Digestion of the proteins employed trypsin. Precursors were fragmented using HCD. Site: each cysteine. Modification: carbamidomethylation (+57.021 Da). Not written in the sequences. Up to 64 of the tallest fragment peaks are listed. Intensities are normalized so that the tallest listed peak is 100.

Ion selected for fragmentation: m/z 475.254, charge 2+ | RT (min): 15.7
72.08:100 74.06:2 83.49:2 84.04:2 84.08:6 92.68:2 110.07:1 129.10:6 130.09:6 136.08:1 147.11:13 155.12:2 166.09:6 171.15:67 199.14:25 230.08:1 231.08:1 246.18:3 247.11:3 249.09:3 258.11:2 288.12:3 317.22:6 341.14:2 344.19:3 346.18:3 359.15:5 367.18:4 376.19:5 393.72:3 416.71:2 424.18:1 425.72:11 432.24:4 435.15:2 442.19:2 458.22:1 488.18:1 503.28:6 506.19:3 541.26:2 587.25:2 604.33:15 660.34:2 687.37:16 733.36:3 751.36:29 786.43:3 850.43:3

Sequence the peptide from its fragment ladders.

The precursor sits at m/z 475.254 with charge 2+, so the neutral mass is 948.493 Da.

The y ions, taken from the C-terminus, build up from water plus a proton (19.018):
y1 147.11: +128.09 = K
y2 246.18: +99.07 = V
y3 317.22: +71.04 = A
y4 432.24: +115.02 = D
y5 503.28: +71.04 = A
y6 604.33: +101.05 = T
y7 751.36: +147.03 = M(+15.99)
y8 850.43: +99.07 = V
Mass difference, last y ion to MH+: 99.07 = V

b series from the N-terminal end, starting value H+ (1.007):
b2 199.14: +198.13 = maybe V + V
b3 346.18: +147.04 = M(+15.99)

The sequence assigned to this spectrum is VVM(+15.99)TADAVK, and its computed mass is 948.495 Da.

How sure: very strong, 99%
Fragment assignments:
72.08 → immonium V
74.06 → immonium T
84.08 → immonium K-17
129.10 → y1-18
130.09 → y1-17
147.11 → y1
171.15 → a2
199.14 → b2
231.08 → internal-M(+15.99)T-18
246.18 → y2
247.11 → internal-VM(+15.99)
249.09 → internal-M(+15.99)T
258.11 → internal-ADA
288.12 → internal-TAD
317.22 → y3
344.19 → y7-64(2+)
346.18 → b3
359.15 → internal-TADA
367.18 → y7-18(2+)
376.19 → y7(2+)
393.72 → y8-64(2+)
416.71 → y8-18(2+)
425.72 → y8(2+)
432.24 → y4
435.15 → internal-M(+15.99)TAD
503.28 → y5
604.33 → y6
687.37 → y7-64
733.36 → y7-18
751.36 → y7
850.43 → y8